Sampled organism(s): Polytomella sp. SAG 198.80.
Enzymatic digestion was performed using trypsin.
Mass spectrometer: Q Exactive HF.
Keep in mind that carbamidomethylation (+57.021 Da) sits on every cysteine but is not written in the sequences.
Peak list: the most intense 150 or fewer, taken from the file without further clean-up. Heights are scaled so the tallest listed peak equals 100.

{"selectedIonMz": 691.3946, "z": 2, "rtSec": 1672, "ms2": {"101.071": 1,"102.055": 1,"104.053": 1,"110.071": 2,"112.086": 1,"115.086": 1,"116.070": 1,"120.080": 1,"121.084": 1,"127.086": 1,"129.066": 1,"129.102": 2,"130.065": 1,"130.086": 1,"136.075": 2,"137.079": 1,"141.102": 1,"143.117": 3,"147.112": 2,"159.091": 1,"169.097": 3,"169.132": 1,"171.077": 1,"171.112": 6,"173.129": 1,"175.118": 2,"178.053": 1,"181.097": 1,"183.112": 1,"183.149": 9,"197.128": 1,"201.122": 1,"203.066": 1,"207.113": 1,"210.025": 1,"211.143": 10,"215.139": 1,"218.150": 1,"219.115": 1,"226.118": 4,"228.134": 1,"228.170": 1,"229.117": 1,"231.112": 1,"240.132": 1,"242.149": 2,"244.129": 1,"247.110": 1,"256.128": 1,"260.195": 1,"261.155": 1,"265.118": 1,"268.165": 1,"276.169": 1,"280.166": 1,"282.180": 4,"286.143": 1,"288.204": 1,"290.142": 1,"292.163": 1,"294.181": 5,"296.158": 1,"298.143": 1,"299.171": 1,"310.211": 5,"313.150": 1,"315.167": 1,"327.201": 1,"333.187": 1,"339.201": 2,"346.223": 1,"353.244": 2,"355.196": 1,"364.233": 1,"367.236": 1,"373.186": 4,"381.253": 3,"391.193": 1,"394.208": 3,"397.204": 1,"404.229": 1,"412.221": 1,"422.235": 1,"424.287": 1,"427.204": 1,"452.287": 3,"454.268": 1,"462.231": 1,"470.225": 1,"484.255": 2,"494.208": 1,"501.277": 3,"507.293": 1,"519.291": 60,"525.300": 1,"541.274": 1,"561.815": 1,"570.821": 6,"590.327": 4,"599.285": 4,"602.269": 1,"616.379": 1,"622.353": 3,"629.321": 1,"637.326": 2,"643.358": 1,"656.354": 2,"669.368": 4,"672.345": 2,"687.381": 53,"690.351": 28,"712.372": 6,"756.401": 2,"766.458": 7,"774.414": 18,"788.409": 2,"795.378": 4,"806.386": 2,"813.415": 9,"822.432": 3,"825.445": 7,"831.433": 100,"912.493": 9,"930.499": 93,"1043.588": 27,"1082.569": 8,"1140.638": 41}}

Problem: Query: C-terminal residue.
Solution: Lysine [K].

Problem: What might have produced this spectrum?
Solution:
- AVAPLVGSPAPQFK: confident, 99%

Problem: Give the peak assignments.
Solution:
- 147.11: y(1)+
- 294.18: y(2)+
- 422.24: y(3)+
- 519.29: y(4)+
- 590.33: y(5)+
- 687.38: y(6)+
- 774.41: y(7)+
- 831.43: y(8)+
- 930.50: y(9)+
- 1043.59: y(10)+
- 1140.64: y(11)+
- 570.82: y(11)++
- 171.11: b(2)+
- 242.15: b(3)+
- 339.20: b(4)+
- 452.29: b(5)+
- 129.10: y(1)-H2O+
- 130.09: y(1)-NH3+
- 276.17: y(2)-H2O+
- 404.23: y(3)-H2O+
- 501.28: y(4)-H2O+
- 756.40: y(7)-H2O+
- 813.42: y(8)-H2O+
- 912.49: y(9)-H2O+
- 561.82: y(11)-H2O++
- 143.12: a(2)+
- 424.29: a(5)+
- 141.10: AP-CO internal
- 169.10: AP internal
- 183.15: PL-CO internal
- 211.14: PL internal
- 226.12: PQ internal
- 244.13: VGS internal
- 256.13: SPA internal
- 268.17: VAP internal
- 282.18: APL internal
- 310.21: PLV internal
- 313.15: GSPA internal
- 373.19: PQF internal
- 394.21: PAPQ internal
- 541.27: PAPQF internal
- 101.07: Q immonium
- 120.08: F immonium
- 121.08: F immonium isotope

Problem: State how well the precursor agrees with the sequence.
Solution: The error is -1.4 ppm relative to the theoretical m/z of 691.3955.

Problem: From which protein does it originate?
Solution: thioredoxin-dependent peroxiredoxin (PPAR00522_LOCUS1529, A0A7S0UQA0, Polytomella parva), residues 49 to 62.

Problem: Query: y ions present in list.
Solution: y1, y2, y3, y4, y5, y6, y7, y8, y9, y10 and y11.